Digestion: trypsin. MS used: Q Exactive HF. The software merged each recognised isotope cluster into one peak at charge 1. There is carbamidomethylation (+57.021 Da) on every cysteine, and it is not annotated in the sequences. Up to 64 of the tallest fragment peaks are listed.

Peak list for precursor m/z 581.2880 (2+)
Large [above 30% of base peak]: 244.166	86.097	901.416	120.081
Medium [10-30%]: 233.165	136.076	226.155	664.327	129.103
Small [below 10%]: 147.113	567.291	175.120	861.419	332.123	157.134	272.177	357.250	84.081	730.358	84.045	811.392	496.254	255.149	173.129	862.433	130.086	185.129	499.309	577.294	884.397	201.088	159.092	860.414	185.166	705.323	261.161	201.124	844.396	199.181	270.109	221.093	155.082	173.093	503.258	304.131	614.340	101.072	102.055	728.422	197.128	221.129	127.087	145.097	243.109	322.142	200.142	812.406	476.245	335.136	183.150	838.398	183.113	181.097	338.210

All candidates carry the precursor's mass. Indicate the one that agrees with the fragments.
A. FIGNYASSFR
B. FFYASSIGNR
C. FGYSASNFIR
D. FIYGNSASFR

(A)
b and y ions matched in the spectrum: 7 for A, 1 for B, 1 for C and 4 for D.

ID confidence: very high, 99%
Peak assignments: y1 175.120, y4 496.254, y5 567.291, y6 730.358, y7 844.396, y8 901.416, b2 261.161, y8-17 884.397, a2 233.165, int YAS-18 304.131, int YAS 322.142, int GNY 335.136, imm(L/I) 86.097, imm(F) 120.081, imm(Y) 136.076